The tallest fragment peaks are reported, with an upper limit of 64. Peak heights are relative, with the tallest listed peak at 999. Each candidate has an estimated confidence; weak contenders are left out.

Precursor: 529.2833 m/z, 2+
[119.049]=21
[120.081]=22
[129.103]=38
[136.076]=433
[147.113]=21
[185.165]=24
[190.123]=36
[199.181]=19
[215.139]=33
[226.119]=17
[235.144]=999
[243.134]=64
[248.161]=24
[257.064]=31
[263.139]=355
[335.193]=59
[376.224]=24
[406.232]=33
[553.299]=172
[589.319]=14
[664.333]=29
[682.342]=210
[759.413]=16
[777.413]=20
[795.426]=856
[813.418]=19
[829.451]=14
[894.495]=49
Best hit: YVIEFASTK
Match confidence: very strong, 99%
Elemental formula: C50H76N10O15; Calculated monoisotopic mass: 1056.5492 Da; Precursor error: +2.7 ppm; Bonds covered: 8 of 8; Precursor neutral mass: 1056.552 Da; Stretches of unproven order: none
Explained peaks: 235.144 -> a2, 795.426 -> y7, 136.076 -> immonium Y, 263.139 -> b2, 682.342 -> y6, 553.299 -> y5, 243.134 -> IE internal, 335.193 -> y3, 894.495 -> y8, 129.103 -> y1-H2O, 406.232 -> y4, 215.139 -> IE-CO internal, 664.333 -> y6-H2O, 376.224 -> b3, 248.161 -> y2, 120.081 -> immonium F, 147.113 -> y1, 777.413 -> y7-H2O

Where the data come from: Sampled organism(s): Homo sapiens. For digestion, trypsin was used. Precursors were fragmented using HCD.